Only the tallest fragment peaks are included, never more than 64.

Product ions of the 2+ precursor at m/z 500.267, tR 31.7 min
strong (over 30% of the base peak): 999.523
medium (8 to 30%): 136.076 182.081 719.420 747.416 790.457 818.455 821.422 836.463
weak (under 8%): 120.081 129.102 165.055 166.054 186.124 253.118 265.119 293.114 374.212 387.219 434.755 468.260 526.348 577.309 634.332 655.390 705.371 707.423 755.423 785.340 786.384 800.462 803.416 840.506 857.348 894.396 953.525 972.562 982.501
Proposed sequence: YERKGLAY (99%)
Modified residues: none
Elemental formula: C46H70N12O13
Calculated monoisotopic mass: 998.5185 Da
Bond coverage: 6 of 7
Source protein: LIM and senescent cell antigen-like-containing domain protein 1 (LIMS1, P48059)
Residues: 232-239
Species: Homo sapiens
Measured neutral mass: 998.519 Da
Residues whose order the peaks leave open: R3-K4
Matched peaks: {"136.076": "immonium Y", "182.081": "y1", "253.118": "y2", "265.119": "a2", "293.114": "b2", "374.212": "b6++", "577.309": "b4", "634.332": "b5", "707.423": "y6", "719.420": "a6", "747.416": "b6", "790.457": "a7", "818.455": "b7", "836.463": "y7", "999.523": "prec"}

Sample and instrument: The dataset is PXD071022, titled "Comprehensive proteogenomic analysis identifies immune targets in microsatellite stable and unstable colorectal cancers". Taxonomy: Homo sapiens. Recorded for this sample: material: primary tumor tissue (colon); clinical group: colorectal adenocarcinoma; extract: HLA class I peptides (W6/32 immunoprecipitation). The samples were not digested with a protease. Acquisition instrument: Orbitrap Ascend.